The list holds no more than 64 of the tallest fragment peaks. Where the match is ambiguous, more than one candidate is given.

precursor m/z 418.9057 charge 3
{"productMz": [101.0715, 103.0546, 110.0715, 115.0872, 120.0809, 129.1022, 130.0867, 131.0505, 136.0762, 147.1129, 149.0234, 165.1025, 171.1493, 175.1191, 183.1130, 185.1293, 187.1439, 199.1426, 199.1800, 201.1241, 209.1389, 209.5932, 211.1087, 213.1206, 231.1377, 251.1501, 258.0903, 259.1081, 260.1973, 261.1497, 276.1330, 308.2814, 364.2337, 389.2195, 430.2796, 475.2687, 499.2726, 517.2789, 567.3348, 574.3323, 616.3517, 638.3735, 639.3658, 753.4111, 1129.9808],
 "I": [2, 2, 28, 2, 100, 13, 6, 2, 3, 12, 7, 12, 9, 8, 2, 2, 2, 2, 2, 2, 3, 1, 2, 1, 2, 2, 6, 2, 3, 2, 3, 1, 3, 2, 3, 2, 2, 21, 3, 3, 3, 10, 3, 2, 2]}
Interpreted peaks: imm(F) 120.0809, imm(H) 110.0715, y4 517.2789, y1-H2O 129.1022, y1 147.1129, y1-NH3 130.0867, int PC(cam) 258.0903, b2 276.1330, b5 639.3658, y2 260.1973, y5 616.3517, int LLH 364.2337, int LH 251.1501, imm(Q) 101.0715, y4-H2O 499.2726, b2-NH3 259.1081, y6 753.4111, b3 389.2195
Candidates, best first: {"FQLLHVPC(cam)LK": "99%"}
Modified residues: carbamidomethylation on C8
Formula: C59H95N15O13S
Mass error: -0.1 ppm
Explained intensity: 70%
Bonds covered: 7 of 9
Protein: Solute carrier family 66 member 3 (A0A674HI34)
Residues: 25-34
Organism: Taeniopygia guttata
Residues whose order the peaks leave open: F1-Q2, P7-C8

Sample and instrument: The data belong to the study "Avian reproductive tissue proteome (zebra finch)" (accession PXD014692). The sample was obtained from Taeniopygia guttata. Gonads dounced in RIPA buffer, 150 µg protein run on NuPAGE gel, 4 molecular-weight fractions per sample, in-gel trypsin digestion, StageTip desalting; EASY-nLC 1200 C18 215-min gradient, Q Exactive HF Top20 DDA, MaxQuant LFQ. Recorded for this sample: run type: fraction series; extract: RIPA buffer protein extract, SDS-PAGE in-gel tryptic digest. Enzymatic digestion was performed using trypsin. Frag. method: HCD.